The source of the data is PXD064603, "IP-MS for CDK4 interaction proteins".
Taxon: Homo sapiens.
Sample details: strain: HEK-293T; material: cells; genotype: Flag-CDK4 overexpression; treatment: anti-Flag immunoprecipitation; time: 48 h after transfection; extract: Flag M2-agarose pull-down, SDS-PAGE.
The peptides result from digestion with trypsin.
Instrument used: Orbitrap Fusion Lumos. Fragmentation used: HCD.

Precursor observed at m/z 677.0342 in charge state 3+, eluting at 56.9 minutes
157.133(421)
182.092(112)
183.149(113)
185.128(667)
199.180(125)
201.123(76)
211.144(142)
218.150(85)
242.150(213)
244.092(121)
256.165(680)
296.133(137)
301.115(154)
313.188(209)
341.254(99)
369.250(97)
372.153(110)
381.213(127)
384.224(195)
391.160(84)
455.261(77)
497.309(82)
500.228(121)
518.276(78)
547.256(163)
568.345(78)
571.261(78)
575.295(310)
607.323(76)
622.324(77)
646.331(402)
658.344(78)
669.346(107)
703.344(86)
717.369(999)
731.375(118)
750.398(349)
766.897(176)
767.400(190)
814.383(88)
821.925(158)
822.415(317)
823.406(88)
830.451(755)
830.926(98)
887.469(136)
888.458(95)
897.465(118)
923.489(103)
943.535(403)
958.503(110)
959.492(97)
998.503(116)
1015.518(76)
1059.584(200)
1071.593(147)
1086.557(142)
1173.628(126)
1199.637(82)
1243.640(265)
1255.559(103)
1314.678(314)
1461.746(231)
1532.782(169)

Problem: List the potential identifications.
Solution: IAALQAFAD[Carbamidomethyl]QLIAAGHYAK
Confidence: 0.90

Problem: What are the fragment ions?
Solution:
a2: 157.13
b2: 185.13
y2-NH3: 201.12
y2: 218.15
int LQ: 242.15
int AD[Carbamidomethyl]: 244.09
b3: 256.17
int D[Carbamidomethyl]Q: 301.12
int ALQ: 313.19
a4: 341.25
b4: 369.25
int AD[Carbamidomethyl]Q: 372.15
y3: 381.21
int AALQ: 384.22
int FAD[Carbamidomethyl]: 391.16
b5: 497.31
y4: 518.28
b6: 568.35
y5: 575.30
y11²⁺: 622.32
y6: 646.33
y7: 717.37
y13²⁺: 731.38
y14²⁺: 766.90
y14²⁺ isotope: 767.40
y15-H2O²⁺: 821.93
y15-NH3²⁺: 822.42
y8: 830.45
y15²⁺: 830.93
y16²⁺: 887.47
b17-H2O²⁺: 897.47
y9: 943.54
b9: 958.50
y10: 1071.59
b10: 1086.56
b11: 1199.64
y11: 1243.64
y12: 1314.68
y13: 1461.75
y14: 1532.78